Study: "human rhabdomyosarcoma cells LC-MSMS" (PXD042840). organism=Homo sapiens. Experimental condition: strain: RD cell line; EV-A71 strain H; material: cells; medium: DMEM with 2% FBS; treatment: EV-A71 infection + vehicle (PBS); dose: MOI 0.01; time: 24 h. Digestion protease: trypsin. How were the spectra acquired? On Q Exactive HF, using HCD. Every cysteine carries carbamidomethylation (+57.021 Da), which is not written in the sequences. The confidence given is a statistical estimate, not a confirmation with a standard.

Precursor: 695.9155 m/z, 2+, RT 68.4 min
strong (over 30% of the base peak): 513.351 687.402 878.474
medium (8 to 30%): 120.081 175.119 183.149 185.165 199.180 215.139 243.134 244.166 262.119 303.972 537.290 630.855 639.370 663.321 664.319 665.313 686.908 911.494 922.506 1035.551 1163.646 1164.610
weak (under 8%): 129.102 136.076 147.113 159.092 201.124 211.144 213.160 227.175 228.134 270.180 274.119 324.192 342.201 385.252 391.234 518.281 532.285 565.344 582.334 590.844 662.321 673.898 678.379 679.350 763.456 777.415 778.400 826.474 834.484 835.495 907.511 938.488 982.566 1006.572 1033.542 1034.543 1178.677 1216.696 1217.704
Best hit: LPPTRPTDKPLR
Est. probability: 99%
Alternative assignments: none in contention
Precursor error: +5.2 ppm
Matched intensity: 50%
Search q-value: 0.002
Measured neutral mass: 1389.816 Da
Order taken from the database: P3-T4, P6-T7, P10-L11
Fragment ions: 175.12 -> y(1) | 183.15 -> a(2) | 211.14 -> b(2) | 385.25 -> y(3) | 391.23 -> b(4)-H2O | 513.35 -> y(4) | 565.34 -> b(5) | 582.33 -> y(10)-NH3++ | 590.84 -> y(10)++ | 630.86 -> y(11)-NH3++ | 639.37 -> y(11)++ | 686.91 -> p-H2O++ | 687.40 -> p-NH3++ | 763.46 -> b(7) | 826.47 -> y(7) | 878.47 -> b(8) | 982.57 -> y(8) | 1006.57 -> b(9) | 1163.65 -> y(10)-NH3 | 1216.70 -> b(11) | 1217.70 -> b(11) M+1